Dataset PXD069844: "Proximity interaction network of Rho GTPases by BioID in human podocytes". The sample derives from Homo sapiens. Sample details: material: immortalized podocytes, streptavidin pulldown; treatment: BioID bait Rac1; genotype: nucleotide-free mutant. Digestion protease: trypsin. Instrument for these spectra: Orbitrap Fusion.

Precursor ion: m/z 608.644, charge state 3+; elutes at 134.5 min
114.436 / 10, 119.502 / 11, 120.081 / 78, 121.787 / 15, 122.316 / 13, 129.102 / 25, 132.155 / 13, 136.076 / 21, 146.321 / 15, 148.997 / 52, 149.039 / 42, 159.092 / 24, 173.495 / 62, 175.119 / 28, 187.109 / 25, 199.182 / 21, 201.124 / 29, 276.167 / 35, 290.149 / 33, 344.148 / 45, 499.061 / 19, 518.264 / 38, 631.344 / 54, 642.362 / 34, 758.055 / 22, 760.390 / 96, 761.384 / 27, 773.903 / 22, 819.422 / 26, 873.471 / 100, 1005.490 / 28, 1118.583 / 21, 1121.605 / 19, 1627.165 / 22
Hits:
  K[Carboxymethyl]VGWIFTDLVSEDTR, 0.35
Observed mass: 1822.910 Da
Peaks accounted for: imm(F) (120.081); y2 (276.167); b5 (642.362); y1 (175.119); y7 (819.422); imm(W) (159.092); b9 (1118.583)